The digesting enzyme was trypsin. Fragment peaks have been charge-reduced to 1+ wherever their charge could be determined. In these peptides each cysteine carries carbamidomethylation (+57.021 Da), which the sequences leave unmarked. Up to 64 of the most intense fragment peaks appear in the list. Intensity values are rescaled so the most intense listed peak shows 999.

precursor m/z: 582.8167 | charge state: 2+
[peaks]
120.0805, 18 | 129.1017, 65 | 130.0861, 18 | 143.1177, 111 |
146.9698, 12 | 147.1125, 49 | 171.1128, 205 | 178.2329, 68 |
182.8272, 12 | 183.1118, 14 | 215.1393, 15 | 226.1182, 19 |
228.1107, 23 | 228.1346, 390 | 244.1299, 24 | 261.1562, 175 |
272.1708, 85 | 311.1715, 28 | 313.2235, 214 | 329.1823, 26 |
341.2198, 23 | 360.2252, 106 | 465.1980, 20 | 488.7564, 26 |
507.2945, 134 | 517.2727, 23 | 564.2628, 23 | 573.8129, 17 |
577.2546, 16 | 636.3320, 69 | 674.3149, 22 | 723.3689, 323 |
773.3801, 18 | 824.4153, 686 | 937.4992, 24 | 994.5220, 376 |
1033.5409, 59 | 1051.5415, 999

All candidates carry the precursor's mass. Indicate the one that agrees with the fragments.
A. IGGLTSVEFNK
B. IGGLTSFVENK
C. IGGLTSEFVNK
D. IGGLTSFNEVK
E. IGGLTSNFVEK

Option C: IGGLTSEFVNK.

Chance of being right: 0.99
Interpreted peaks: 120.0805: Imm-F, 129.1017: y1-H2O, 130.0861: y1-NH3, 143.1177: a2, 147.1125: y1, 171.1128: b2, 215.1393: internal-LT, 228.1346: b3, 244.1299: y2-NH3, 261.1562: y2, 313.2235: a4, 329.1823: internal-GGLT, 341.2198: b4, 360.2252: y3, 465.1980: internal-TSEF, 488.7564: y9-H2O^2, 507.2945: y4, 517.2727: y10-H2O^2, 573.8129: prec-H2O^2, 636.3320: y5, 723.3689: y6, 824.4153: y7, 937.4992: y8, 994.5220: y9, 1033.5409: y10-H2O, 1051.5415: y10